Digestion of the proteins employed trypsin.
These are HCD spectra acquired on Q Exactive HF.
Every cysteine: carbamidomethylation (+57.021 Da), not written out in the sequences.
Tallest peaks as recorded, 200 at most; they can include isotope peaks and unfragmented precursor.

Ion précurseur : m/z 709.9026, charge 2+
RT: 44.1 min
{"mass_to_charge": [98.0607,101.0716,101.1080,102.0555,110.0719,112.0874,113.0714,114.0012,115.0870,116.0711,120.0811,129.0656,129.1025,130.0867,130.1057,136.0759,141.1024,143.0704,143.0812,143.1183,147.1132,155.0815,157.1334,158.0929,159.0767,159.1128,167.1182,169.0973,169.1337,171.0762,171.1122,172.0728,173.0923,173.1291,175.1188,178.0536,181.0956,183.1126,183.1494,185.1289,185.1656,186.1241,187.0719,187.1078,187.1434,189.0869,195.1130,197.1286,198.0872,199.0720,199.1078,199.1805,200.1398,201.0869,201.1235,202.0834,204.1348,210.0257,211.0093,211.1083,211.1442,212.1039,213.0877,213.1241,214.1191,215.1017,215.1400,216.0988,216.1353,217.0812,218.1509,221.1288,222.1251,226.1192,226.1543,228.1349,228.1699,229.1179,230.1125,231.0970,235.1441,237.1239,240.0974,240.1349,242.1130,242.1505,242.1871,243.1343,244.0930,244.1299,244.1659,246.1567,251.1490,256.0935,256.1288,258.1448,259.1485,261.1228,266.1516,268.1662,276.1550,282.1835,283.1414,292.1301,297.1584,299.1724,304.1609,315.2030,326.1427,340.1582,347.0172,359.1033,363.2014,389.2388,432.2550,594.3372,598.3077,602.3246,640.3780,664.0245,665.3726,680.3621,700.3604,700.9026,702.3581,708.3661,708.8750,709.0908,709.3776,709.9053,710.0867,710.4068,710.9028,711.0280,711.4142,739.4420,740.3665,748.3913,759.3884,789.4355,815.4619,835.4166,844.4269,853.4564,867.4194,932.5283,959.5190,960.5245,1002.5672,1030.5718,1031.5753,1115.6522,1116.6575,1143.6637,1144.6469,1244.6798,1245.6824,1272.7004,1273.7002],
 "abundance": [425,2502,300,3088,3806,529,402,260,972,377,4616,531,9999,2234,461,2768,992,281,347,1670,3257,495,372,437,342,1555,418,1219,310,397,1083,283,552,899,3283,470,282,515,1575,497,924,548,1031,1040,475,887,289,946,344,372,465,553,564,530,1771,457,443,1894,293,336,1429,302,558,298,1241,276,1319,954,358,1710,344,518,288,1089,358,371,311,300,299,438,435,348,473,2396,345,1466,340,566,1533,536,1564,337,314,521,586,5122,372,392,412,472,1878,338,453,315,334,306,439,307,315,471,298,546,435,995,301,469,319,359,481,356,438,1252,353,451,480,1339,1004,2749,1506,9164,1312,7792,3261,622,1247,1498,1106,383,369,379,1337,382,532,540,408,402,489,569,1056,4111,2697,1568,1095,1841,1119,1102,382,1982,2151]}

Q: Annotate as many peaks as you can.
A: [(147.11, "y1"), (276.16, "y2"), (389.24, "y3"), (680.36, "y6"), (171.11, "b2"), (242.15, "b3"), (640.38, "b6"), (739.44, "b7"), (959.52, "b9"), (1030.57, "b10"), (1143.66, "b11"), (1272.70, "b12"), (129.10, "y1-18"), (130.09, "y1-17"), (258.14, "y2-18"), (665.37, "y12-18(2+)"), (143.12, "a2"), (1002.57, "a10"), (1115.65, "a11"), (700.90, "parent-18(2+)"), (709.91, "parent(2+)"), (292.13, "YGA internal"), (101.11, "imm K"), (102.06, "imm E"), (112.09, "imm R-17"), (136.08, "imm Y"), (130.11, "y1-18+i"), (259.15, "y2-18+i"), (710.41, "parent(2+)+i"), (710.90, "parent(2+)+2i"), (960.52, "b9+i"), (1031.58, "b10+i"), (1116.66, "a11+i"), (1273.70, "b12+i")]

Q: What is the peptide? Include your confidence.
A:
  AVAERIVYGALEK [0.99]